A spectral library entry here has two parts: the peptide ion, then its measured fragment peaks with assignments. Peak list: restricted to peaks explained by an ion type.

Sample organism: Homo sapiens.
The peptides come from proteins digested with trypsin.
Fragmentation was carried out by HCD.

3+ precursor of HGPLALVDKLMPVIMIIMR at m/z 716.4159
(104.052 | 99)[Imm-M] (110.070 | 318)[Imm-H]
(127.085 | 44)[int. GP-CO] (155.082 | 28)[int. GP]
(157.134 | 37)[int. LA-CO] (167.093 | 40)[a2]
(169.134 | 109)[int. PV-CO] (175.119 | 83)[y1]
(185.129 | 47)[int. LA] (185.165 | 35)[int. LV-CO]
(195.088 | 293)[b2] (197.129 | 100)[int. PV]
(199.181 | 48)[int. II-CO] (213.160 | 34)[int. LV]
(227.176 | 38)[int. II] (244.130 | 116)[int. DK]
(282.182 | 33)[int. PLA] (310.213 | 42)[int. PVI]
(405.225 | 54)[b4] (419.244 | 32)[y3]
(476.264 | 96)[b5] (486.793 | 160)[y8++]
(488.255 | 29)[int. DKLM] (513.810 | 210)[b10-H2O++]
(522.816 | 252)[b10++] (552.308 | 35)[y9++]
(588.336 | 161)[b11++] (589.346 | 252)[b6]
(663.370 | 148)[y5] (672.906 | 34)[y11++]
(688.417 | 260)[b7] (776.455 | 225)[y6]
(803.444 | 204)[b8] (875.525 | 82)[y7]
(931.538 | 111)[b9] (972.576 | 999)[y8]
(977.082 | 66)[y17++] (977.581 | 104)[y17++ isotope]
(1005.591 | 56)[y18++] (1026.616 | 47)[b10-H2O]
(1044.631 | 40)[b10] (1103.617 | 266)[y9]
(1175.664 | 96)[b11] (1216.700 | 113)[y10]
Confidence in the match: 99%